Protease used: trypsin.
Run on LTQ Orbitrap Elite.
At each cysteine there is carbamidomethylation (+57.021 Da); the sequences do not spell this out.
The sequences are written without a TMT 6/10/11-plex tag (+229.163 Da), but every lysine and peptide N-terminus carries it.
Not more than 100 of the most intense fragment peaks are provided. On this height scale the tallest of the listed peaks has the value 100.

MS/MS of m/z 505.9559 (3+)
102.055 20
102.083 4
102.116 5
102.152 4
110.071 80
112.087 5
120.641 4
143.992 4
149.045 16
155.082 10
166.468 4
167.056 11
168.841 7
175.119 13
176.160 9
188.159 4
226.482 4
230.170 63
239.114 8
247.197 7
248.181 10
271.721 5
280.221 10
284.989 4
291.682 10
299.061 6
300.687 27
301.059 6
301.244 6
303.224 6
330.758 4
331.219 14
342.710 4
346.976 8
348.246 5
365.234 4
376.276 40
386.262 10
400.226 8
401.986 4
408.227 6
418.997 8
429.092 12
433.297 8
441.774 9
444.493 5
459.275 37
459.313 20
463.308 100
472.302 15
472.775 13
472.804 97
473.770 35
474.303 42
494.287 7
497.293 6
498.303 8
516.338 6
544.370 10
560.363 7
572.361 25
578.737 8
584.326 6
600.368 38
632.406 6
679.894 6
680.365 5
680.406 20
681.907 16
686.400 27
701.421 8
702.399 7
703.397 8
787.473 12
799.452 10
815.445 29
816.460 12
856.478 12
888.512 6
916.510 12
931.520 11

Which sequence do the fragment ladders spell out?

At charge 3+, a precursor m/z of 505.9559 gives a neutral mass of 1514.846 Da.

Take water plus a proton (19.018) as the start and read the y series from the C-terminus:
y1 376.276: +357.258 = K(+229.16)
y2 463.308: +87.032 = S
y3 600.368: +137.060 = H
y4 701.421: +101.053 = T
The last y ion falls 814.43 short of MH+, which corresponds to a stretch that the mass alone does not identify

b ladder, read from the N-terminal end, beginning with a proton (1.007):
b1 331.219: +330.212 = T with the terminal +229.16
b2 459.275: +128.056 = Q
b3 572.361: +113.086 = L/I
b4 686.400: +114.039 = N
b5 815.445: +129.045 = E

Matched peptide: TQLNETHSK. Calculated mass: 1514.846 Da. These steps cannot tell L from I.

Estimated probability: 99%
Matched peaks: imm(E) = 102.055; imm(H) = 110.071; tag ion = 230.170; y3-H2O^2 = 291.682; y3^2 = 300.687; a1 = 303.224; b1 = 331.219; y1 = 376.276; b2 = 459.275; y2 = 463.308; a3 = 544.370; b3 = 572.361; y8-H2O^2 = 584.326; y3 = 600.368; b4 = 686.400; y4 = 701.421; b5 = 815.445